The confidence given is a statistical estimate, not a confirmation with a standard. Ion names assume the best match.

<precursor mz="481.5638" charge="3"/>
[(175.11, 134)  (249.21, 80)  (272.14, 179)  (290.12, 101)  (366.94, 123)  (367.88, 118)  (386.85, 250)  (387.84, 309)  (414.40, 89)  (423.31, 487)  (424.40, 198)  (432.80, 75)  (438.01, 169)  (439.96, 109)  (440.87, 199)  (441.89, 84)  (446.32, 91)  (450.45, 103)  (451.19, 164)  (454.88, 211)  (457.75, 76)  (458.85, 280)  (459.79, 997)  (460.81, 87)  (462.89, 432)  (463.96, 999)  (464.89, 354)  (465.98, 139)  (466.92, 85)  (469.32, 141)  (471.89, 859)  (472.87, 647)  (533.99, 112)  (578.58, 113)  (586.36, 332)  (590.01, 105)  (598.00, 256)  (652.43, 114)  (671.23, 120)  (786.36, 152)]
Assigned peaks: y1 (175.11), b2 (249.21), y2 (272.14), y7^2 (440.87), y8^2 (469.32), y9^2 (533.99), b10^2 (586.36), y10^2 (598.00)
Best candidate: [Gln->pyro-Glu]-QHQEGRPEPEPR (confidence 0.99)
Modifications: cyclisation to pyroglutamate on the N-terminus
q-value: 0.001
Taxon: Mus musculus
Order taken from the database: Q1-H2, R6-E10

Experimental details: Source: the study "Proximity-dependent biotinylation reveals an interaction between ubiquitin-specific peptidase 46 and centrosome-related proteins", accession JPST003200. The sample was taken from Mus musculus. Recorded for this sample: strain: Neuro2a; material: cells; treatment: biotin; extract: streptavidin pull-down, SDS-PAGE gel slice, in-gel trypsin digest; method: nanoLC C18, LTQ-Orbitrap Velos Pro, data-dependent CID. The protease used was trypsin. The fragment scans are low resolution (about ±0.5 m/z).